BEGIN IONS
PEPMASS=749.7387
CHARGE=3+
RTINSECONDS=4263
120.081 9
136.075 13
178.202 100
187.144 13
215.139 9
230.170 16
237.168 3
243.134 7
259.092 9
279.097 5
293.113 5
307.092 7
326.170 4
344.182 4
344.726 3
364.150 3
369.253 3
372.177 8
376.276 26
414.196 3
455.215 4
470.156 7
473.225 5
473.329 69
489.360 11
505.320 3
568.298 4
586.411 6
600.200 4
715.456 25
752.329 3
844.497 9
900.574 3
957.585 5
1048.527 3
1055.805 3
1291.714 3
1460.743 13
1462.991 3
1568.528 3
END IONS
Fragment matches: 136.075 (immonium Y); 187.144 (a2); 215.139 (b2); 230.170 (cleaved tag); 237.168 (y2^2); 243.134 (int. LE); 259.092 (int. EE); 326.170 (b3-H2O); 344.182 (b3); 372.177 (int. LEE); 376.276 (y1); 414.196 (int. LDAN); 455.215 (b4-H2O); 473.225 (b4); 473.329 (y2); 568.298 (b5-H2O); 586.411 (y3); 715.456 (y4); 844.497 (y5); 957.585 (y6); 1048.527 (b9)
Proposed peptide: TLEELYLDANQIEELPK(tmt)
Confidence: high, 99%
Alternatives: -
Molecular formula: C98[13C]4H164N21[15N]O34; Intensity explained: 56%; Bond coverage: 10 of 16; Stretches of unproven order: T1-L2, L5-A9, N10-Q11

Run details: Origin (species): Mus musculus. Conditions of this sample: run type: fraction series; material: liver; genotype: Hlcs floxed; time: 24 h fasted; tmt mix: eGFP-injected control and iCre-injected Hlcs liver knockout; fraction: 20. Protein digestion was performed with trypsin. Spectra were acquired by HCD fragmentation; the instrument was Orbitrap Fusion Lumos.